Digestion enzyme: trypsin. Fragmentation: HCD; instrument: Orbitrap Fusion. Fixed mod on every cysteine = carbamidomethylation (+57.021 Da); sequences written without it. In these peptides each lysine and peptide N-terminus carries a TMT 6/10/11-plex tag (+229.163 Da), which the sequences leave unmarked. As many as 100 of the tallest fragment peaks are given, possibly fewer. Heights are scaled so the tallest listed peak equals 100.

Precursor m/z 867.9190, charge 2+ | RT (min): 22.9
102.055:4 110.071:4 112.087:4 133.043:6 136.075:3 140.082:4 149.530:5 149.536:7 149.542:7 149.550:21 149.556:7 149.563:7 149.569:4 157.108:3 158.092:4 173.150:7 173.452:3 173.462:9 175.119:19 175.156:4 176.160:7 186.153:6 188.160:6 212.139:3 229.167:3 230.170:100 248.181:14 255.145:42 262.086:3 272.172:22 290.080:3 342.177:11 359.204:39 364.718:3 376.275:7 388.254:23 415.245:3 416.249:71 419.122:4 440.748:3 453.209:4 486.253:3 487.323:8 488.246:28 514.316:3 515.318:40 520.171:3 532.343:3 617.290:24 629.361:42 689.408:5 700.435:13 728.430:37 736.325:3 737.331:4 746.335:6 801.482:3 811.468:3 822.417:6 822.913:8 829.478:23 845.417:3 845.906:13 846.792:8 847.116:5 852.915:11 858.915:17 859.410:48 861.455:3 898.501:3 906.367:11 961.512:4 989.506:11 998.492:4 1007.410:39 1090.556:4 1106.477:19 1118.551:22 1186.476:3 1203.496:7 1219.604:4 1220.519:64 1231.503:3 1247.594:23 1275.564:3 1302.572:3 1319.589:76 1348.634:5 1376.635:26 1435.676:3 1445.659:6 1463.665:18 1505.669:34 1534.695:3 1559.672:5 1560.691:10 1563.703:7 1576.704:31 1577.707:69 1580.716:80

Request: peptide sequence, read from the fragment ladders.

With m/z 867.9190 and charge 2+, the precursor has a neutral mass of 1733.823 Da.

Starting from water plus a proton (19.018), the y series reads from the C-terminus:
y1 175.119: +156.101 = R
y2 272.172: +97.053 = P
y3 359.204: +87.032 = S
y4 488.246: +129.042 = E
y5 617.290: +129.044 = E
y6 746.335: +129.045 = E
y7 906.367: +160.032 = C(+57.02)
y8 1007.410: +101.043 = T
y9 1106.477: +99.067 = V
y10 1220.519: +114.042 = N
y11 1319.589: +99.070 = V
From the final y ion to the whole peptide (MH+): 415.24 = W with the terminal +229.16

We read the b series from the N-terminus, starting from a proton (1.007):
b1 416.249: +415.242 = W with the terminal +229.16
b2 515.318: +99.069 = V
b3 629.361: +114.043 = N
b4 728.430: +99.069 = V
b5 829.478: +101.048 = T
b6 989.506: +160.028 = C(+57.02)
b7 1118.551: +129.045 = E
b8 1247.594: +129.043 = E
b9 1376.635: +129.041 = E
b10 1463.665: +87.030 = S
From the final b ion to the full peptide (MH+, water subtracted): 253.16 = tentatively P + R, order unknown

The spectrum is assigned to WVNVTCEEESPR, calculated mass 1733.825 Da.

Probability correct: 99%
Peak identities:
- E immonium, 102.06
- R-NH3 immonium, 112.09
- C(cam) immonium, 133.04
- y1-H2O, 157.11
- y1-NH3, 158.09
- y1, 175.12
- tag ion, 230.17
- y2-NH3, 255.15
- internal-TC, 262.09
- y2, 272.17
- internal-CE, 290.08
- y3-NH3, 342.18
- y3, 359.20
- a1, 388.25
- b1, 416.25
- internal-CEE, 419.12
- a2, 487.32
- y4, 488.25
- b2, 515.32
- internal-TCEE, 520.17
- y5, 617.29
- b3, 629.36
- a4, 700.44
- b4, 728.43
- y6, 746.34
- a5, 801.48
- b5-H2O, 811.47
- b5, 829.48
- precursor-H2O++, 858.92
- precursor-NH3++, 859.41
- y7, 906.37
- a6, 961.51
- b6, 989.51
- y8, 1007.41
- a7, 1090.56
- y9, 1106.48
- b7, 1118.55
- y10-NH3, 1203.50
- a8, 1219.60
- y10, 1220.52
- b8, 1247.59
- y11-NH3, 1302.57
- y11, 1319.59
- a9, 1348.63
- b9, 1376.64
- a10, 1435.68
- b10-H2O, 1445.66
- b10, 1463.67